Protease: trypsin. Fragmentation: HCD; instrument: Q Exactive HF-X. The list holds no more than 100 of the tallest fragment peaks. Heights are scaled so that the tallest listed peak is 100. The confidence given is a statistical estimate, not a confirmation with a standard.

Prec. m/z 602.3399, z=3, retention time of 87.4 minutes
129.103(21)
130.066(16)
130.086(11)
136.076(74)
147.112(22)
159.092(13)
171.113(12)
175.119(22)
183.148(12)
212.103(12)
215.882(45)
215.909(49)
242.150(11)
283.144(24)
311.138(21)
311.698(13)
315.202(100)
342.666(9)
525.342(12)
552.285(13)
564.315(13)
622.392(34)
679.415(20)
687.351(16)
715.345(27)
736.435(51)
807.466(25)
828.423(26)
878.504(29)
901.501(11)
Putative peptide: YFAGIYLVAAGGPPIPAK
Confidence in the match: 0.99
Modified residues: none | Elemental formula: C89H133N19O21 | Theoretical neutral mass: 1803.9923 Da | Backbone bonds with an ion: 12 of 17 | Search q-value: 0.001 | Neutral mass: 1803.998 Da | Stretches of unproven order: Y1-F2, A3-I5, P14-I15, P16-A17
Explained peaks: y_1-H2O+ at 129.103; y_1-NH3+ at 130.086; imm Y at 136.076; y_1+ at 147.112; internal GI at 171.113; internal GGP at 212.103; internal AGI at 242.150; a_2+ at 283.144; b_2+ at 311.138; y_6++ at 311.698; y_3+ at 315.202; y_5+ at 525.342; b_5+ at 552.285; y_6+ at 622.392; y_7+ at 679.415; a_6+ at 687.351; b_6+ at 715.345; y_8+ at 736.435; y_9+ at 807.466; b_7+ at 828.423; y_10+ at 878.504